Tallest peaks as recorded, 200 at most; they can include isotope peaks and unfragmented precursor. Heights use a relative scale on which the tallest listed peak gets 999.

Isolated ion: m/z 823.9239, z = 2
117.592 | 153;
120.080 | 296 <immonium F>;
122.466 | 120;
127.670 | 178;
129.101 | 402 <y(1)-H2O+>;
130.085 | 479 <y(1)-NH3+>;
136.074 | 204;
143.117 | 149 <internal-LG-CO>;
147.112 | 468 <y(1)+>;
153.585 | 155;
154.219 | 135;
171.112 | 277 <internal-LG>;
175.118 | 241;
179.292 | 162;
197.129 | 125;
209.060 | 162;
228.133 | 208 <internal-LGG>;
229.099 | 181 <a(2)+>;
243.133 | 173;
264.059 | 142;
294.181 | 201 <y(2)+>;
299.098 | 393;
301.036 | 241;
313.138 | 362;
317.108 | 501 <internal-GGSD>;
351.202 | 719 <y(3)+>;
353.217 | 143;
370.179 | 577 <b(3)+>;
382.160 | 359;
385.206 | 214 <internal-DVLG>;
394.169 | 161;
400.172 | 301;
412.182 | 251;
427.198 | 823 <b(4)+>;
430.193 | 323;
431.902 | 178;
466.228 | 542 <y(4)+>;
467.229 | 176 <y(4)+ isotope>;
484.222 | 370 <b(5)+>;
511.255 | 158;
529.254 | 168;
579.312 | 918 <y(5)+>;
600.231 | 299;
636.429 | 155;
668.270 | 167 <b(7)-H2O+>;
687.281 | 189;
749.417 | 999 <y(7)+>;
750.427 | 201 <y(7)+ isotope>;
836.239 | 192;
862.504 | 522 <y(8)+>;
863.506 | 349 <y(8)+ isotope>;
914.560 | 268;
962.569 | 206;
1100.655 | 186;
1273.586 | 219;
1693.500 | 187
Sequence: C[Pyro-carbamidomethyl]ILGGSDVLGIIDGFK
How sure: 70%

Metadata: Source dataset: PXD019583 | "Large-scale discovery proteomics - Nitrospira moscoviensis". This sample is of Nitrospira moscoviensis origin. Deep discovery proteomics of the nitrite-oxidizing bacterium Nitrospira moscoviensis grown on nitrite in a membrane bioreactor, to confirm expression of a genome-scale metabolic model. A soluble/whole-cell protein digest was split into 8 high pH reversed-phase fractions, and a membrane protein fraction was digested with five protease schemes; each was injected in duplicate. Recorded for this sample: run type: fraction series; strain: M-1; genome: NZ_CP011801.1; material: cells; medium: NOB mineral salts medium with nitrite; setting: membrane bioreactor, steady state; extract: soluble protein fraction, high pH reversed-phase fractionated; fraction: high pH fraction 6. The enzyme used for digestion was trypsin. Which instrument? Q Exactive.